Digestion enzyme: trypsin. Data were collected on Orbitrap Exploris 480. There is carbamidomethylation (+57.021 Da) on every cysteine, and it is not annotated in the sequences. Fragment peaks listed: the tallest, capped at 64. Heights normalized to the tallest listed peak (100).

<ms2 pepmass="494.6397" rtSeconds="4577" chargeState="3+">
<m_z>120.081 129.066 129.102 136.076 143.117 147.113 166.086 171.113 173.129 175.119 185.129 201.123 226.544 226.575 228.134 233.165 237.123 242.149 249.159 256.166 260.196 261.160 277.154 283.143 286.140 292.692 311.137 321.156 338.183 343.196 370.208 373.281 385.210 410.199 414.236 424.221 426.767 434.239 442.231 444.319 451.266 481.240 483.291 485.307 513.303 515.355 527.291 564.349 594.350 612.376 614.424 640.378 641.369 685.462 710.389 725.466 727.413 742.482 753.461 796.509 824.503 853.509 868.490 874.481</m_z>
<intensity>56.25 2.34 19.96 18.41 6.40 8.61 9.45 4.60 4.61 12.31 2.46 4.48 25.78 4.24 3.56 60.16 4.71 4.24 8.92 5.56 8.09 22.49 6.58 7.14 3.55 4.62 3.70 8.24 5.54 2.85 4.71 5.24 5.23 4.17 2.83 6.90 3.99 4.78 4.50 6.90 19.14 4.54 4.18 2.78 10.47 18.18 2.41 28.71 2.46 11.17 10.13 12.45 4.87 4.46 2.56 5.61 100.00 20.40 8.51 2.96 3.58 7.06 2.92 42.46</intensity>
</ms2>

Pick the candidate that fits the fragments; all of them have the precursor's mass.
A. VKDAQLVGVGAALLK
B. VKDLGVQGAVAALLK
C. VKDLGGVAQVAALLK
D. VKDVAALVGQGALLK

Answer: B

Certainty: high, 99%
Annotated peaks: {"742.482": "y8", "129.102": "y1-H2O", "515.355": "y5", "612.376": "b6", "513.303": "b5", "614.424": "y6", "147.113": "y1", "260.196": "y2", "853.509": "y9-NH3", "444.319": "y4", "373.281": "y3", "685.462": "y7", "868.490": "b9", "343.196": "b3", "485.307": "y10++"}
Another precursor seems to contribute: IFYILYR/2 at m/z 494.29, with y1 175.119, b2 261.160, y2 338.183, b3 424.221, y3 451.266, y4 564.349, y5 727.413, y6 874.481